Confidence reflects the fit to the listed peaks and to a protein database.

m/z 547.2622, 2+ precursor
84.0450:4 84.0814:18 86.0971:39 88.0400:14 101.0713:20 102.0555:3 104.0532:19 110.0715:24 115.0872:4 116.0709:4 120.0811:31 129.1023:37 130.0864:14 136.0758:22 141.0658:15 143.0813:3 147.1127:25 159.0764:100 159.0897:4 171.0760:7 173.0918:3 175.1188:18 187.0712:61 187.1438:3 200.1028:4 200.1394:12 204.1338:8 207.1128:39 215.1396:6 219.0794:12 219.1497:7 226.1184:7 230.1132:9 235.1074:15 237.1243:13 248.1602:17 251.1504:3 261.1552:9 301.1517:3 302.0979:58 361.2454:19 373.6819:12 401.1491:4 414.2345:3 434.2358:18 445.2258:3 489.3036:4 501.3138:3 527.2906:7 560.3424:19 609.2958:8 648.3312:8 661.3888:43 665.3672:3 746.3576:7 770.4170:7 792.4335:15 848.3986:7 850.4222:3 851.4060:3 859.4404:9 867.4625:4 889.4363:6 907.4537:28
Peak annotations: 147.11 y1, 248.16 y2, 361.25 y3, 489.30 y4, 560.34 y5, 661.39 y6, 792.43 y7, 907.45 y8, 187.07 b2, 302.10 b3, 129.10 y1-H2O, 130.09 y1-NH3, 889.44 y8-H2O, 445.23 y8-H2O++, 88.04 a1, 159.08 a2, 173.09 internal TA, 187.14 internal LT-CO, 200.10 internal AQ, 215.14 internal LT, 301.15 internal TAQ, 414.23 internal TAQL, 84.05 immonium Q-NH3, 84.08 immonium K-NH3, 86.10 immonium L/I, 101.07 immonium Q, 104.05 immonium M
Peptide: DADMTAQLTK
ID confidence: high, 99%
PTMs: none
Molecular formula: C44H76N12O18S
Calculated monoisotopic mass: 1092.5121 Da
Error: -2.1 ppm
Explained intensity: 61%
Bond coverage: 8 of 9
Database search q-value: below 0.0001
Protein match: Amino acid/amide ABC transporter substrate-binding protein, HAAT family (Pden_4797, A1BBG4)
Residues: 201-210
Measured neutral mass: 1092.510 Da

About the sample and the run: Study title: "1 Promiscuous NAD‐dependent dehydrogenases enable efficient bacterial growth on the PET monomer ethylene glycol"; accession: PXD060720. Source organism: Paracoccus denitrificans SD1. Recorded for this sample: material: cells. Cleavage enzyme: trypsin. Fragmentation was carried out by HCD, with Orbitrap Exploris 480 as the instrument.